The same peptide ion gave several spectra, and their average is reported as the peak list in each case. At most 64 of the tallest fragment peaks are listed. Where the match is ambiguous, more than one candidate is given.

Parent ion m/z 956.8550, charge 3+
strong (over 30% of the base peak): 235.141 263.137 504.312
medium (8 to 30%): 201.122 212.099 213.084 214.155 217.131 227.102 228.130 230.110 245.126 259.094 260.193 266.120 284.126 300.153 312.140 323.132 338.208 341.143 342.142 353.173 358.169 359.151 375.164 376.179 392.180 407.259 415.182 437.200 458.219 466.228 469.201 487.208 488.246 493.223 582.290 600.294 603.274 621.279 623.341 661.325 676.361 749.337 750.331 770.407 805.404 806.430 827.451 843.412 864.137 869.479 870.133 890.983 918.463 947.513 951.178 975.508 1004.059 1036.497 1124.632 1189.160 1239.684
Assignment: YVETQQLLLQIAGHKDILEGDPFLK
Match confidence: almost certain
PTMs: none
Elemental formula: C132H210N32O39
Theoretical neutral mass: 2867.5433 Da
Cleavages seen: 14 of 24
Source protein: Phosphoenolpyruvate carboxylase 1 (PEP1, P04711)
Residues: 864-888
Taxon: Zea mays
Stretches of unproven order: Y1-V2, Q10-I11, A12-L18, G20-D21, L24-K25
Assigned peaks: 212.099 (int. TQ-H2O) | 213.084 (int. DP) | 230.110 (int. TQ) | 235.141 (a2) | 245.126 (b2-H2O) | 260.193 (y2) | 263.137 (b2) | 266.120 (int. AGH) | 300.153 (int. LEG) | 341.143 (int. ETQ-H2O) | 342.142 (int. ETQ-H2O 13C) | 358.169 (int. TQQ) | 359.151 (int. ETQ) | 392.180 (b3) | 407.259 (y3) | 415.182 (int. LEGD) | 458.219 (int. VETQ) | 487.208 (int. ETQQ) | 493.223 (b4) | 504.312 (y4) | 603.274 (b5-H2O) | 621.279 (b5) | 676.361 (y6) | 749.337 (b6) | 750.331 (b6 13C) | 770.407 (y14^2+) | 805.404 (y7) | 869.479 (y23^3+) | 890.983 (y16^2+) | 947.513 (y17^2+) | 951.178 (parent-NH3^3+) | 975.508 (b8) | 1004.059 (y18^2+) | 1124.632 (y20^2+)

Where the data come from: The sample is from Zea mays. The technique used to fragment the peptides was CID.